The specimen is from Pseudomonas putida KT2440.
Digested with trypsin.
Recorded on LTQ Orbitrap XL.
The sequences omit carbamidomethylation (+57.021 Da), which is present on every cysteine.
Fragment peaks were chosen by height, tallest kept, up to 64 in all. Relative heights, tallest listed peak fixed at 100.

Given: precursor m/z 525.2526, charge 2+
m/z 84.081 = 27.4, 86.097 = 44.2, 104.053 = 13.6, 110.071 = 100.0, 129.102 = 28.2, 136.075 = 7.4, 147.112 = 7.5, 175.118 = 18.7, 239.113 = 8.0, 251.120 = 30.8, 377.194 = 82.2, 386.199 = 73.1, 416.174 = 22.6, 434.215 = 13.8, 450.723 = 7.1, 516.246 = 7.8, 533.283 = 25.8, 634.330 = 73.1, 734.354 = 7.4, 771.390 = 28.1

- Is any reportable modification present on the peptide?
  No, none.

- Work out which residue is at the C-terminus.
  The residue is arginine (R).

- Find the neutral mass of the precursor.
  1048.491 Da = 2 × (m/z − 1.00728).

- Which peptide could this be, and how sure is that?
  1. MFHTVMGAR, probability 99%

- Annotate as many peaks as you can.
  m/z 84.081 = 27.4 none, 86.097 = 44.2 none, 104.053 = 13.6 immonium M, 110.071 = 100.0 immonium H, 129.102 = 28.2 none, 136.075 = 7.4 none, 147.112 = 7.5 none, 175.118 = 18.7 y1+, 239.113 = 8.0 internal-HT, 251.120 = 30.8 a2+, 377.194 = 82.2 y7-H2O++, 386.199 = 73.1 y7++, 416.174 = 22.6 b3+, 434.215 = 13.8 y4+, 450.723 = 7.1 y8-H2O++, 516.246 = 7.8 precursor-H2O++, 533.283 = 25.8 y5+, 634.330 = 73.1 y6+, 734.354 = 7.4 none, 771.390 = 28.1 y7+

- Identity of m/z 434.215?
  m/z 434.215 represents y4+, namely the last 4 residues (MGAR), charge 1+.

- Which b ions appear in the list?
  b3.

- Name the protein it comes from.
  Uncharacterized protein (PP_5488, A0A140FW42), residues 1 to 9.

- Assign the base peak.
  That peak, m/z 110.071, is immonium H: the immonium ion of histidine.